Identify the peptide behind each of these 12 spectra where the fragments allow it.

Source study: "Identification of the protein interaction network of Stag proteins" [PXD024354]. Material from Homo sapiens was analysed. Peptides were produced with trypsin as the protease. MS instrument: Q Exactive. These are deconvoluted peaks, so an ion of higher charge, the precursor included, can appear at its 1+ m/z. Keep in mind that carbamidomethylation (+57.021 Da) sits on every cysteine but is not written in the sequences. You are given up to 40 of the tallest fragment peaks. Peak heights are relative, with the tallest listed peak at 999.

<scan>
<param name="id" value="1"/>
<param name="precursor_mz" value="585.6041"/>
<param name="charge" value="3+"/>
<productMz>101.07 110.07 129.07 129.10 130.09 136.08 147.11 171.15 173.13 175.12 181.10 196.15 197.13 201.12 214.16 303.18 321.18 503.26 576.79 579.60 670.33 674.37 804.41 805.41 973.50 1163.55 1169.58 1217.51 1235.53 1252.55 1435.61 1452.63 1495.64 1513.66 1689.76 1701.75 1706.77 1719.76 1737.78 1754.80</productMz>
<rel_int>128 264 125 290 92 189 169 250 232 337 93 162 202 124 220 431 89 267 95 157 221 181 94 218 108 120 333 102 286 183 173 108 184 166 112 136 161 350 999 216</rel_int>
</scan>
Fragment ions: y1 +R (175.12) | y2 +Q (303.18) | b12 (1452.63) | y10-H2O (1235.53) | b12-NH3 (1435.61) | prec-H2O 3+ (579.60) | prec (1754.80) | imm(Q) (101.07)
Putative peptide: MIEKM[Oxidation]QGSRMDEQR, probability 0.25; alternatively MIEKMQGSRM[Oxidation]DEQR, probability 0.20; alternatively M[Oxidation]IEKMQGSRMDEQR, probability 0.15
Same sequence; the site is what is uncertain.

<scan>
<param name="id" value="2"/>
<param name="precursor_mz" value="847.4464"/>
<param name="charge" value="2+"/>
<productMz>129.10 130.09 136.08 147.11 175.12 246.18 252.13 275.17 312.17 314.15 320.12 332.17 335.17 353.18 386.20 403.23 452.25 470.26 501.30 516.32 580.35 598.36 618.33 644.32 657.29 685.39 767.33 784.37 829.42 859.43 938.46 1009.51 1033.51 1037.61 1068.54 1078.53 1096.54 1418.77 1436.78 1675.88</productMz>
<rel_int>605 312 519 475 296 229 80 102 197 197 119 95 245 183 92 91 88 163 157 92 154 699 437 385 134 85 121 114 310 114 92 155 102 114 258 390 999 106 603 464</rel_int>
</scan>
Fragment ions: y1 +K (147.11) | y2 +V (246.18) | y5 +PGT (501.30) | y6 +P (598.36) | y7 +S (685.39) | y11 (1037.61) | y15 (1436.78) | b7 (657.29) | b10 +PLA (938.46) | b11 +A (1009.51) | b12 +S (1096.54) | y1-H2O (129.10) | y1-NH3 (130.09) | y6-H2O (580.35) | y15-H2O (1418.77) | b12-H2O (1078.53) | a12 (1068.54) | internal PPG (252.13) | internal ASPP (353.18) | internal PPGTV (452.25)
Putative peptide: AADGGERPLAASPPGTVK, probability 0.90
Modifications: none
Theoretical neutral mass: 1692.8795 Da
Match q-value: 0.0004
Residues the ladder does not order: A1-D3, G4-R7, P8-A10, P14-T16

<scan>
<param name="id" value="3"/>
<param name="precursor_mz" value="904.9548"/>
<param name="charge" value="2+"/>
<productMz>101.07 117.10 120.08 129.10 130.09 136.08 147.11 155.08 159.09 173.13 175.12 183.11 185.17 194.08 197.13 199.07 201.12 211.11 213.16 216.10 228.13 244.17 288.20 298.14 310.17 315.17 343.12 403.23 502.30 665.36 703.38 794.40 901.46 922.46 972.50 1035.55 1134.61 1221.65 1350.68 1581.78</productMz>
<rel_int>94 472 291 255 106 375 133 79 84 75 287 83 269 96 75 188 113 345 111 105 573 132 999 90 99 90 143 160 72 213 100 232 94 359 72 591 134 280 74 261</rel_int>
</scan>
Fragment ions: y1 +R (175.12) | y2 +L (288.20) | y3 +D (403.23) | y4 +V (502.30) | y5 +Y (665.36) | y6 +E (794.40) | y7 +Q (922.46) | y8 +I (1035.55) | y9 +V (1134.61) | y10 +S (1221.65) | y14 (1581.78) | b2 +VQ (228.13) | b3 +S (315.17) | b2-NH3 (211.11) | b3-NH3 (298.14) | internal VI-CO (185.17) | internal VI (213.16) | internal QS (216.10) | imm(Q) (101.07) | imm(Y) (136.08)
Putative peptide: VQSGSESVIQEYVDLR, probability 0.99
Modifications: none
Theoretical neutral mass: 1807.8952 Da
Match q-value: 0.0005
Residues the ladder does not order: V1-Q2, G4-E6

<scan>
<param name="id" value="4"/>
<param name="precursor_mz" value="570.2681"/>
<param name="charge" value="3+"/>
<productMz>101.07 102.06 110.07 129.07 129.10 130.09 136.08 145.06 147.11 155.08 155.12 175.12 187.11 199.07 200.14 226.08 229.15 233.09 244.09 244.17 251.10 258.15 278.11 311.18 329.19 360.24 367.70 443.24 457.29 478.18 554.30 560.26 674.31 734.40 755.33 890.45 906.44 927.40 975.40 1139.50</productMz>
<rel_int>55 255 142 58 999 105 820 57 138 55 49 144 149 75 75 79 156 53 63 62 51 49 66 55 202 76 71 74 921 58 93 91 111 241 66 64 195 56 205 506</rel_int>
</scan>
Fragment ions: y1 +K (147.11) | y3 +GR (360.24) | y4 +P (457.29) | y4 2+ (229.15) | y6 +YN (734.40) | y6 2+ (367.70) | y8 +GD (906.44) | y14 2+ (755.33) | b2 +KA (200.14) | b6 (560.26) | b7 +N (674.31) | b10 +EGD (975.40) | y1-H2O (129.10) | y1-NH3 (130.09) | y5-NH3 (554.30) | internal SG (145.06) | internal PG (155.08) | internal EN-H2O (226.08) | internal EN (244.09) | internal YN (278.11) | internal PGR (311.18) | imm(E) (102.06) | imm(Y) (136.08)
Putative peptide: KASGSENEGDYNPGRK, probability 0.99
Modifications: none
Theoretical neutral mass: 1707.7812 Da
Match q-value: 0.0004
Residues the ladder does not order: K1-A2, S3-E6, G9-D10, Y11-N12, G14-R15

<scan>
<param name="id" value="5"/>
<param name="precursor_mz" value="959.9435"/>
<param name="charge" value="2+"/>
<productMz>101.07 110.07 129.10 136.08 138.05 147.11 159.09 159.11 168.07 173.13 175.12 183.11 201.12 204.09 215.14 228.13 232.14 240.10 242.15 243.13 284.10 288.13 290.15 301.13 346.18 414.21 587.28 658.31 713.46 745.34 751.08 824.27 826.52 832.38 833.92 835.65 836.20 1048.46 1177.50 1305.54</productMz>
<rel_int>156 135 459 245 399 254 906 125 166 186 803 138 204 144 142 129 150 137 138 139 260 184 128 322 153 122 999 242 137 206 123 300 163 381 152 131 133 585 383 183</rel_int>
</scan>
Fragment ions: y1 +R (175.12) | y2 +D (290.15) | y5 +PAE (587.28) | y6 +A (658.31) | y7 +S (745.34) | y8 +S (832.38) | y10 +SE (1048.46) | y11 +E (1177.50) | b2 +VT (201.12) | b2-H2O (183.11) | a2 (173.13) | internal NL (228.13) | internal LQ (242.15) | internal TW (288.13) | internal WN (301.13) | internal WNL (414.21) | imm(Q) (101.07) | imm(W) (159.09)
Putative peptide: VTWNLQESESSAPAEDR, probability 0.99
Modifications: none
Theoretical neutral mass: 1917.8704 Da
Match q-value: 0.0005
Residues the ladder does not order: V1-T2, W3-Q6, S8-E9, P13-E15

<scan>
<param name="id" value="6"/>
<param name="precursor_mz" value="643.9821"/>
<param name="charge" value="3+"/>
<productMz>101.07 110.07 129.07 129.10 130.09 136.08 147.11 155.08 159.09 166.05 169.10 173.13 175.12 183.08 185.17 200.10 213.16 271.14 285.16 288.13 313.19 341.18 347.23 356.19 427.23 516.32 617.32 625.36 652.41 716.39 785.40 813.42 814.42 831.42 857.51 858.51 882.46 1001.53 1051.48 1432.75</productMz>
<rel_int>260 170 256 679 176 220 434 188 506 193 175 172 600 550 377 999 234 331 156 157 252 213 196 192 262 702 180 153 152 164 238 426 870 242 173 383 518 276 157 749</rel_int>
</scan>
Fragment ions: y1 +K (147.11) | y5 (516.32) | y7 +AE (716.39) | y8 +D (831.42) | y10 +GL (1001.53) | b2 +AQ (200.10) | b3 +A (271.14) | y1-H2O (129.10) | y1-NH3 (130.09) | b2-NH3 (183.08) | internal PSK (313.19) | imm(Q) (101.07) | imm(W) (159.09)
Putative peptide: AQAATWANDGLDAEPSKGK, probability 0.90
Modifications: none
Theoretical neutral mass: 1928.9228 Da
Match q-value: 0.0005
Residues the ladder does not order: A1-Q2, A4-D9, G10-L11, A13-E14, P15-G18

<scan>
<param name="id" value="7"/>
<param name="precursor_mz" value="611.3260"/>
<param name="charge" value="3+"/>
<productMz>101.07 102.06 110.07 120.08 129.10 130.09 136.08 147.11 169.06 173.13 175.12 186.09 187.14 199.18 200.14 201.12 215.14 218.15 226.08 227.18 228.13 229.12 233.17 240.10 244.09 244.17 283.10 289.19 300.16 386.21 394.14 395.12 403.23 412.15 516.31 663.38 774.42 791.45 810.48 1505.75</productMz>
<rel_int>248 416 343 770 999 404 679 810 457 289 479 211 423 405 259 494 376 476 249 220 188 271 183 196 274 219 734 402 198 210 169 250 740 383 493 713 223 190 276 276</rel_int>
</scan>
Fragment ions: y1 +R (175.12) | b2 +LL (227.18) | a2 (199.18) | imm(E) (102.06)
Putative peptide: LLLSTSLDAKDELEER, probability 0.60; alternatively ARGPWIHESKHPAFAK, probability 0.10
Another sequence also explains some of the peaks.

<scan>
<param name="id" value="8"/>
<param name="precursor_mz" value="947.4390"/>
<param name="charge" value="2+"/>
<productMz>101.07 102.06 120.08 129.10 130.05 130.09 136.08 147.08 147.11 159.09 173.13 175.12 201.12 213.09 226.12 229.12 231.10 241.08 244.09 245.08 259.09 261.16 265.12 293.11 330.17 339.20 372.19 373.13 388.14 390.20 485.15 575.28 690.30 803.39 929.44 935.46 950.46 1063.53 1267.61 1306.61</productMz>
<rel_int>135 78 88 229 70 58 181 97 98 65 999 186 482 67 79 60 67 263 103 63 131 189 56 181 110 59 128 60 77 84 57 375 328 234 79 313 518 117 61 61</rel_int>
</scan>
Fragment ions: y1 +K (147.11) | y2 +N (261.16) | y3 +E (390.20) | y5 +GQ (575.28) | y6 +D (690.30) | y7 +L (803.39) | y8 +F (950.46) | y9 +I (1063.53) | b2 +TV (201.12) | b3 +E (330.17) | y1-H2O (129.10) | y1-NH3 (130.09) | y3-H2O (372.19) | a2 (173.13) | internal VE (229.12) | internal EE-CO (231.10) | internal EE-H2O (241.08) | internal DQ (244.09) | internal ED (245.08) | internal EE (259.09) | internal EDQ (373.13) | internal EEE (388.14) | imm(Q) (101.07) | imm(E) (102.06) | imm(F) (120.08)
Putative peptide: TVEEEDQIFLDGQENK, probability 0.99
Modifications: none
Theoretical neutral mass: 1892.8640 Da
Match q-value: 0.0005
Residues the ladder does not order: T1-V2, E4-Q7, G12-Q13

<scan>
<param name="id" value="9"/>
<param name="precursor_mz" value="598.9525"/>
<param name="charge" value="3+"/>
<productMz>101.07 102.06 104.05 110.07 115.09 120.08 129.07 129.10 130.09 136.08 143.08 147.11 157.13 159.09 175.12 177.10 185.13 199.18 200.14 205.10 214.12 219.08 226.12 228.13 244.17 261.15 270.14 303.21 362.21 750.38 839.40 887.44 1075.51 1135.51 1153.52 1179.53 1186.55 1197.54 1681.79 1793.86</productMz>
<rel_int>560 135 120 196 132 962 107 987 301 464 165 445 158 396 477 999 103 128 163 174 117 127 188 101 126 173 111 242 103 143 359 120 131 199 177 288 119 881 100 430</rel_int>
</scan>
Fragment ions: y1 +K (147.11) | y2 +N (261.15) | y3 +T (362.21) | y7 (750.38) | y8 +H (887.44) | y10 +TS (1075.51) | b2 +GF (205.10) | y1-H2O (129.10) | y1-NH3 (130.09) | y11-NH3 (1186.55) | a2 (177.10) | imm(Q) (101.07) | imm(M) (104.05) | imm(H) (110.07) | imm(F) (120.08)
Putative peptide: GFQGTTQTSHGSLMTNK, probability 0.90
Modifications: none
Theoretical neutral mass: 1793.8366 Da
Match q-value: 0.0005
Residues the ladder does not order: G1-F2, Q3-Q7, T8-S9, G11-M14

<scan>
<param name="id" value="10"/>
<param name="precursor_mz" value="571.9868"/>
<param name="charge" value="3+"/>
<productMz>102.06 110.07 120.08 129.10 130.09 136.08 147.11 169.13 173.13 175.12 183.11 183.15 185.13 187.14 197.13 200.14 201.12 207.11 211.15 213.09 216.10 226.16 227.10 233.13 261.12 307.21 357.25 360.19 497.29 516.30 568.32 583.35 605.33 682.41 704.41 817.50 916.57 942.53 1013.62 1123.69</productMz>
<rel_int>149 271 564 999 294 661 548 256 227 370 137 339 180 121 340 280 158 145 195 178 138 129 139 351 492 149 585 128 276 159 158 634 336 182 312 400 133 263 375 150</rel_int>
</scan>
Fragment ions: y1 +K (147.11) | y3 +PI (357.25) | y5 +PE (583.35) | y6 +V (682.41) | y8 +PY (942.53) | b2 +SQ (216.10) | y1-H2O (129.10) | y1-NH3 (130.09) | internal PYV (360.19) | imm(E) (102.06) | imm(Y) (136.08)
Putative peptide: SQKVDTLPYVPEPIK, probability 0.90
Modifications: none
Theoretical neutral mass: 1712.9349 Da
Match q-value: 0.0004
Residues the ladder does not order: S1-Q2, K3-L7, P8-Y9, P11-E12, P13-I14

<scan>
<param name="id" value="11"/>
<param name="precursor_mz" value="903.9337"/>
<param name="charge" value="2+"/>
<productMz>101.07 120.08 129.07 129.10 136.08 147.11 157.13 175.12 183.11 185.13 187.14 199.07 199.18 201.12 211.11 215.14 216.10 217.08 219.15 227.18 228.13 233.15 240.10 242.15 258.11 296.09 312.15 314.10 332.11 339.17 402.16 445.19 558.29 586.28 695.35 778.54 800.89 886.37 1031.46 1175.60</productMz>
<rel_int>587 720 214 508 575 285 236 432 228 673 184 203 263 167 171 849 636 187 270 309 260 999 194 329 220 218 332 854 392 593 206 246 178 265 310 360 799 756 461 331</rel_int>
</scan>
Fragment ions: y2 +LT (233.15) | b2 +LA (185.13) | b6 (586.28) | b10 (1031.46) | y2-H2O (215.14) | b9-NH3 (886.37) | a2 (157.13) | a6 (558.29) | internal DDT-H2O (314.10) | internal DDT (332.11) | internal SQAD (402.16) | internal DDTI (445.19) | imm(Q) (101.07)
Putative peptide: LASQADSTEQVDDTILT, probability 0.90
Modifications: none
Theoretical neutral mass: 1805.8531 Da
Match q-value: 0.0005
Residues the ladder does not order: L1-A2, S3-D6, S7-Q10, V11-I15, L16-T17

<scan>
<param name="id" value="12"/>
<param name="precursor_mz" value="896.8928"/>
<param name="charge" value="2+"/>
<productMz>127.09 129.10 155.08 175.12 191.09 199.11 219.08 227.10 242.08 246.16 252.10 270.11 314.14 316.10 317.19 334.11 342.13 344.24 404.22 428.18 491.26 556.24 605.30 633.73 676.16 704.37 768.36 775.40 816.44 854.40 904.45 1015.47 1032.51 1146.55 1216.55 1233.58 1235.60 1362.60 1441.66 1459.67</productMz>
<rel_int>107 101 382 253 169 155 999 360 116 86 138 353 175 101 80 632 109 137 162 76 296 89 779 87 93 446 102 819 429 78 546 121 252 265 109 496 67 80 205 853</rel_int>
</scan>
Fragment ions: y1 +R (175.12) | y2 +A (246.16) | y3 +A (317.19) | y4 +S (404.22) | y5 +S (491.26) | y6 +N (605.30) | y7 +V (704.37) | y8 +A (775.40) | y9 +E (904.45) | y10 +Q (1032.51) | y11 +N (1146.55) | y12 +S (1233.58) | y14 +PE (1459.67) | b2 +M[Oxidation]A (219.08) | b3 +D (334.11) | y12-NH3 (1216.55) | y14-H2O (1441.66) | b2-CH4SO (155.08) | b3-CH4SO (270.11) | b3-H2O (316.10) | a2 (191.09) | internal PE-CO (199.11) | internal PE (227.10) | internal PES (314.14) | internal DPE (342.13) | internal PESN (428.18) | internal PESNQ (556.24)
Putative peptide: M[Oxidation]ADPESNQEAVNSSAAR, probability 0.99
Modifications: oxidation on M1
Theoretical neutral mass: 1791.7694 Da
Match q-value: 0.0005
Residues the ladder does not order: M1-A2, P4-E5